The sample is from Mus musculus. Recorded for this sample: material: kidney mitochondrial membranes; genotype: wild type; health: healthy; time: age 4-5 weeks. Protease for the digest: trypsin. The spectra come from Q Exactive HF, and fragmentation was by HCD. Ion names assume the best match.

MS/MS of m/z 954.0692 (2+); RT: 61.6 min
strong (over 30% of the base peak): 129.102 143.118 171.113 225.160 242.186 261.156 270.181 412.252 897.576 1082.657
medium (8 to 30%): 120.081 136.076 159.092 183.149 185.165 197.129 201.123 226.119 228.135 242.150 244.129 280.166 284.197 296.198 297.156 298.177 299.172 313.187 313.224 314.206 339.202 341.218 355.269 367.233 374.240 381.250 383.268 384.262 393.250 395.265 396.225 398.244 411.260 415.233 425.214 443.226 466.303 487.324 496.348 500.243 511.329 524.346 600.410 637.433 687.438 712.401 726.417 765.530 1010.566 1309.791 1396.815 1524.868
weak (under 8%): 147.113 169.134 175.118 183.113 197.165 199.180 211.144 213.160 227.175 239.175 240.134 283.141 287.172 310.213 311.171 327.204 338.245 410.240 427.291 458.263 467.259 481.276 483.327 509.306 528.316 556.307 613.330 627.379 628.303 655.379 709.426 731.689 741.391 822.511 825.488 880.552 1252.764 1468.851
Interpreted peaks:
y2+ +KN 261.16
y3+ +L 374.24
y4+ +L 487.32
y5+ +L 600.41
y6+ +S 687.44
y8+ +PL 897.58
y10+ +GQ 1082.66
y12+ +GI 1252.76
y13+ +G 1309.79
y14+ +S 1396.82
y16+ +GA 1524.87
b2+ +VA 171.11
b3+ +V 270.18
b4+ +L 383.27
b6+ +GA 511.33
b8+ +SG 655.38
b9+ +G 712.40
b10+ +I 825.49
b12+ +GQ 1010.57
y2-NH3+ 244.13
y8-NH3+ 880.55
a2+ 143.12
a3+ 242.19
a4+ 355.27
a6+ 483.33
a8+ 627.38
int GGI 228.14
int LGA 242.15
int PLS-H2O 280.17
int GQP 283.14
int AVL 284.20
int LSL-H2O 296.20
int PLS 298.18
int IGQ 299.17
int LSL 314.21
int QPL 339.20
int AVLG 341.22
int IGQP 396.23
int PLSL 411.26
int LSLL 427.29
int PLSLL 524.35
int PLSLLL 637.43
Suggested sequence: VAVLGASGGIGQPLSLLLKN
Reliability: 0.99
Modified residues: none
Chemical formula: C86H151N23O25
Monoisotopic mass: 1906.1251 Da
Error: -0.7 ppm
Matched intensity: 58%
Neutral mass: 1906.124 Da
Peptide ends: one end was not made by the enzyme
Residues the ladder does not order: V1-A2, G5-A6, G11-Q12, P13-L14, K19-N20